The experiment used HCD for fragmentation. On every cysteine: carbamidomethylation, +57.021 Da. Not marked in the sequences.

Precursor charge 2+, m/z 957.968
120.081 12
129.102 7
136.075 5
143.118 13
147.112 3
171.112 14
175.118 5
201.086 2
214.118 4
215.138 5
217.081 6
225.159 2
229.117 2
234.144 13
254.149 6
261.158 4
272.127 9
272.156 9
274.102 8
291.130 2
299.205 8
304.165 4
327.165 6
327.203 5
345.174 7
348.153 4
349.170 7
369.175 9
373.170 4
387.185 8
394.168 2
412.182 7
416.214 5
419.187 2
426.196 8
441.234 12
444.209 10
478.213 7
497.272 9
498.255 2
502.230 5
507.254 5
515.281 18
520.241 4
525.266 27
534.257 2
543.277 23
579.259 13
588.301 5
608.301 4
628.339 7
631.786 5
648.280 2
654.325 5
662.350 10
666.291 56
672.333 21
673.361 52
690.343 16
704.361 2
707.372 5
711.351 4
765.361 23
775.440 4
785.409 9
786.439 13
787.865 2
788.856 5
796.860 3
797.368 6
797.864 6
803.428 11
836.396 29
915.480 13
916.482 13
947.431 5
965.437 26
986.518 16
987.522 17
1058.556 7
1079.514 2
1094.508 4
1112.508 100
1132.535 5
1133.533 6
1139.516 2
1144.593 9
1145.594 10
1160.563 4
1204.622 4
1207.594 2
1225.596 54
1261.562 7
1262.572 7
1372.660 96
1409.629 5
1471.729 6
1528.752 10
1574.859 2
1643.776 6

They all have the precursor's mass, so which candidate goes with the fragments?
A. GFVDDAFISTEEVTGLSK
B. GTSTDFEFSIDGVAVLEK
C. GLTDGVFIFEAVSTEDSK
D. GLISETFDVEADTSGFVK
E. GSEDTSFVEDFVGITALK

GLTDGVFIFEAVSTEDSK, choice C. Series b and y, matched ions: 4 for A, 1 for B, 22 for C, 2 for D and 2 for E.

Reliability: 99%
Peak labels:
y1+	147.112
y2+	234.144
y3+	349.170
y4+	478.213
y5+	579.259
y6+	666.291
y7+	765.361
y8+	836.396
y9+	965.437
y10+	1112.508
y11+	1225.596
y12+	1372.660
y13+	1471.729
y14+	1528.752
y15+	1643.776
b2+	171.112
b3+	272.156
b4+	387.185
b5+	444.209
b6+	543.277
b7+	690.343
b8+	803.428
y1-H2O+	129.102
y6-H2O+	648.280
y9-H2O+	947.431
y10-H2O+	1094.508
b3-H2O+	254.149
b4-H2O+	369.175
b5-H2O+	426.196
b6-H2O+	525.266
b7-H2O+	672.333
b8-H2O+	785.409
a2+	143.118
a5+	416.214
a6+	515.281
a7+	662.350
int. EA	201.086
int. LT	215.138
int. TD	217.081
int. FI	261.158
int. TDG	274.102
int. GVF	304.165
int. FEA	348.153
int. TDGV	373.170
imm. F	120.081